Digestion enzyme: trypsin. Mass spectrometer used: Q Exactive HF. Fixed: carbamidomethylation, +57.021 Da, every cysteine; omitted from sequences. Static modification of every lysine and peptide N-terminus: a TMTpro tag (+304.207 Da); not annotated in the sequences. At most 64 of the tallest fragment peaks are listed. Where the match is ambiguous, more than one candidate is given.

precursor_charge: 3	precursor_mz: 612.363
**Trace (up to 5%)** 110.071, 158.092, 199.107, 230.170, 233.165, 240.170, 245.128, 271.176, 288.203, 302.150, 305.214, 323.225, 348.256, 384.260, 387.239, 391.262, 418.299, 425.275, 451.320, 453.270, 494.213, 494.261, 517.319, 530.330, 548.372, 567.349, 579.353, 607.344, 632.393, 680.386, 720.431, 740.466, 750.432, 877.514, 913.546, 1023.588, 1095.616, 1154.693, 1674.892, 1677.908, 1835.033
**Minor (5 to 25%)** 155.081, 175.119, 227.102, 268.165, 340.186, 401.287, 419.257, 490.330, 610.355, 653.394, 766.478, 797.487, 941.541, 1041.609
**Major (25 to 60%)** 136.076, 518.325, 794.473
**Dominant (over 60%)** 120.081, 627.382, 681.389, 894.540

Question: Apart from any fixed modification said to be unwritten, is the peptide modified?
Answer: Negative.

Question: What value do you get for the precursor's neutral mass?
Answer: The value is 1834.067 Da, the product of (m/z − 1.00728) and 3.

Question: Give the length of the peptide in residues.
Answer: Peptide length = 13 residues.

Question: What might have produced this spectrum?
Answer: NVYLFPGIPELLR - 0.99

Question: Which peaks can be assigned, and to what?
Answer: 175.119 -> y1 | 288.203 -> y2 | 401.287 -> y3 | 530.330 -> y4 | 627.382 -> y5 | 740.466 -> y6 | 797.487 -> y7 | 894.540 -> y8 | 1041.609 -> y9 | 1154.693 -> y10 | 419.257 -> b1 | 518.325 -> b2 | 681.389 -> b3 | 794.473 -> b4 | 941.541 -> b5 | 1095.616 -> b7 | 158.092 -> y1-NH3 | 271.176 -> y2-NH3 | 384.260 -> y3-NH3 | 610.355 -> y5-NH3 | 877.514 -> y8-NH3 | 391.262 -> a1 | 490.330 -> a2 | 653.394 -> a3 | 766.478 -> a4 | 913.546 -> a5 | 155.081 -> int. PG | 199.107 -> int. PE-CO | 227.102 -> int. PE | 245.128 -> int. FP | 268.165 -> int. PGI | 302.150 -> int. FPG | 340.186 -> int. IPE | 453.270 -> int. IPEL | 494.261 -> int. PGIPE | 607.344 -> int. PGIPEL | 120.081 -> Imm-F | 136.076 -> Imm-Y | 305.214 -> tag ion

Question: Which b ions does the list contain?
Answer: b1, b2, b3, b4, b5 and b7.